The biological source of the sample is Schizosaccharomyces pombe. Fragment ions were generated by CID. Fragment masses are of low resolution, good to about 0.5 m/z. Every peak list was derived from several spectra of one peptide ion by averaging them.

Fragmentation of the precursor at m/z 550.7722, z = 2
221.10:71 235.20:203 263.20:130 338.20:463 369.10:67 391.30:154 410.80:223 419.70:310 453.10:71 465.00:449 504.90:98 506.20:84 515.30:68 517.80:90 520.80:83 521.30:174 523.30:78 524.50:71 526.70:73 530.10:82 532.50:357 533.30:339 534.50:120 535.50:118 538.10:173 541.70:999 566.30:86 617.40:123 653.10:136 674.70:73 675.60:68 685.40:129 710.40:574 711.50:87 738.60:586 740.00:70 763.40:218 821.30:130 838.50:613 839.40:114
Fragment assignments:
* 541.70 = parent-H2O++
* 838.50 = y7+
* 710.40 = y6+
* 338.20 = y2+
* 419.70 = y7++
* 410.80 = y7-H2O++
* 763.40 = b7+
* 235.20 = a2+
* 391.30 = b3+
* 263.20 = b2+
* 839.40 = y7+ isotope
* 711.50 = y6+ isotope
* 566.30 = y4+
Interpretation: YVQGSLDYR 99%
Modified residues: none; Molecular formula: C49H73N13O16; Calculated monoisotopic mass: 1099.5298 Da; Explained intensity: 51%; Bond coverage: 4 of 8; Protein's organism: Schizosaccharomyces pombe; Order taken from the database: Y1-V2, G4-S5, L6-D7, Y8-R9